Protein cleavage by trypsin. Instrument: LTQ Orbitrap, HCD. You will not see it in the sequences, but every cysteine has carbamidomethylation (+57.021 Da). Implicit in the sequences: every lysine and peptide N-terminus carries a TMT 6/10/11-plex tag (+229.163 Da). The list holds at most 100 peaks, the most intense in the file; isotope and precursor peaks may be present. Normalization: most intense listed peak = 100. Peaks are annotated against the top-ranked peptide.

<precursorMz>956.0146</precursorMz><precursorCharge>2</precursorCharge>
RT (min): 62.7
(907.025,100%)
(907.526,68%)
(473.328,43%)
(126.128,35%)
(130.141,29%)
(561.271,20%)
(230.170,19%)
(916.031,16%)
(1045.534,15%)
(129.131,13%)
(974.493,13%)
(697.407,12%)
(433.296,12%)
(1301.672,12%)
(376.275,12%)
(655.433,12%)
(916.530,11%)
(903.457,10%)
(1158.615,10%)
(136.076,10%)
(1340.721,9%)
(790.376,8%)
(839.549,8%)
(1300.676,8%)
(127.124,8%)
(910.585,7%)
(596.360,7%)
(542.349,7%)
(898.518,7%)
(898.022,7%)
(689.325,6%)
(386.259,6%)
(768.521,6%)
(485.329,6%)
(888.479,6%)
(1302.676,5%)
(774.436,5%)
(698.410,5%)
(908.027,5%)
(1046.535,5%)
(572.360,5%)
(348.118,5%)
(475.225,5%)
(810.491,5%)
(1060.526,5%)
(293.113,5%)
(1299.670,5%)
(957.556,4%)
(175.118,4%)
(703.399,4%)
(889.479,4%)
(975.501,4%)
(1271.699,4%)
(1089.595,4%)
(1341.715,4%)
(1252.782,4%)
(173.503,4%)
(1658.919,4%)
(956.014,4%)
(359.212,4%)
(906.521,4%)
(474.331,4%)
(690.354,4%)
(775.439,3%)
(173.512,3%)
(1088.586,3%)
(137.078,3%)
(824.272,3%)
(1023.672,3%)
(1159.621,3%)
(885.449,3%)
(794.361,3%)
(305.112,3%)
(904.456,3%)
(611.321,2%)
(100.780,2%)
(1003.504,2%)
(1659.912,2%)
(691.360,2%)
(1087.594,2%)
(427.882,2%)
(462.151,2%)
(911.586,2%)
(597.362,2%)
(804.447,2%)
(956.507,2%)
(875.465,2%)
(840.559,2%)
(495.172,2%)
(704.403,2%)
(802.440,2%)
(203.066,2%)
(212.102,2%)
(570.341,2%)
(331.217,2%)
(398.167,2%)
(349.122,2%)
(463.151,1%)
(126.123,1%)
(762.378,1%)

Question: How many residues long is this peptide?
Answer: Peptide length = 13 residues.

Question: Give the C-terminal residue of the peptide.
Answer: K = lysine.

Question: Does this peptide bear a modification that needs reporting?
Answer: Yes, this peptide has phosphorylation on S11.

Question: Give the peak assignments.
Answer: 376.275 y_1, 473.328 y_2, 359.212 b_1, 561.271 b_3, 689.325 b_4, 790.376 b_5, 903.457 b_6, 974.493 b_7, 1045.534 b_8, 1158.615 b_9, 1271.699 b_10, 542.349 y_3-H3PO4, 655.433 y_4-H3PO4, 768.521 y_5-H3PO4, 839.549 y_6-H3PO4, 910.585 y_7-H3PO4, 1023.672 y_8-H3PO4, 1252.782 y_10-H3PO4, 885.449 b_6-H2O, 1340.721 b_11-H3PO4, 331.217 a_1, 762.378 a_5, 875.465 a_6, 907.025 parent-H3PO4++, 956.014 parent++, 203.066 internal-SD, 230.170 intact tag, 126.123 tag reporter, 126.128 tag reporter, 127.124 tag reporter, 129.131 tag reporter, 130.141 tag reporter, 474.331 y_2 isotope, 840.559 y_6-H3PO4 isotope, 904.456 b_6 isotope, 907.526 parent-H3PO4++ isotope, 908.027 parent-H3PO4++ 2nd isotope, 911.586 y_7-H3PO4 isotope, 975.501 b_7 isotope, 1046.535 b_8 isotope, 1159.621 b_9 isotope, 1341.715 b_11-H3PO4 isotope

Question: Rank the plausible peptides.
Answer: ESDQTLAALLS[+79.9663]PK
Certainty: 99%

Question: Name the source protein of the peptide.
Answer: Protein SON (SON, P18583), residues 1687 to 1699.